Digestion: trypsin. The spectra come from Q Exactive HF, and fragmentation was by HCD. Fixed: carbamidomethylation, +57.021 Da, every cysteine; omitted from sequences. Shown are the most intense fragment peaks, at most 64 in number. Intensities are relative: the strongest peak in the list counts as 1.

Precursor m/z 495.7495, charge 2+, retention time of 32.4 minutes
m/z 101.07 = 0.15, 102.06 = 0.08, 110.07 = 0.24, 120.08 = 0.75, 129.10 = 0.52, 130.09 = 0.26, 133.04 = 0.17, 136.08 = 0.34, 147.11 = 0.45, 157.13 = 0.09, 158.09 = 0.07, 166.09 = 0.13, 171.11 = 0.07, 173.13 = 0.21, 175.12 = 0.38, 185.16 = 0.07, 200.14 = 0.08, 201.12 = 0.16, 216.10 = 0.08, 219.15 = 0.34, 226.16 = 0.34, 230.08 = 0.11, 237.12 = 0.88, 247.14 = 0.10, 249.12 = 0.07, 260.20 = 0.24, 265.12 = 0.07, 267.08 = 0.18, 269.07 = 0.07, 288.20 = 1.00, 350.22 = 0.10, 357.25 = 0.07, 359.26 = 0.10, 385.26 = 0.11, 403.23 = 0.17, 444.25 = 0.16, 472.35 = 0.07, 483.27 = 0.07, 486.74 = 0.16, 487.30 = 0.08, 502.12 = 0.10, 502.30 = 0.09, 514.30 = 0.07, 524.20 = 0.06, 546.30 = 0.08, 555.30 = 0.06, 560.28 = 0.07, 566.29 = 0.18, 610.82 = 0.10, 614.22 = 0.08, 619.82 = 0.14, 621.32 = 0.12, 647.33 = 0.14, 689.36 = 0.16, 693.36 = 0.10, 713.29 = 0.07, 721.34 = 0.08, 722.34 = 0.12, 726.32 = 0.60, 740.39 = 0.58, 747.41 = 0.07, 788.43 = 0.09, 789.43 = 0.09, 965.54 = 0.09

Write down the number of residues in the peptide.
8 residues in total.

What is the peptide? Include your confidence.
QDDCLVLK
Reliability: very strong

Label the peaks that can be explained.
147.11 y1 | 260.20 y2 | 359.26 y3 | 472.35 y4 | 747.41 y6 | 129.10 y1-H2O | 130.09 y1-NH3 | 502.12 b4-NH3 | 614.22 b5-H2O | 713.29 b6-H2O | 101.07 a1 | 216.10 a2 | 486.74 precursor-H2O++ | 133.04 imm(C(cam))
Probably co-isolated: VFEGSPKPEEPLR (3+), giving 175.12 y1 | 247.14 b2 | 288.20 y2 | 385.26 y3 | 514.30 y4 | 740.39 y6 | 965.54 y8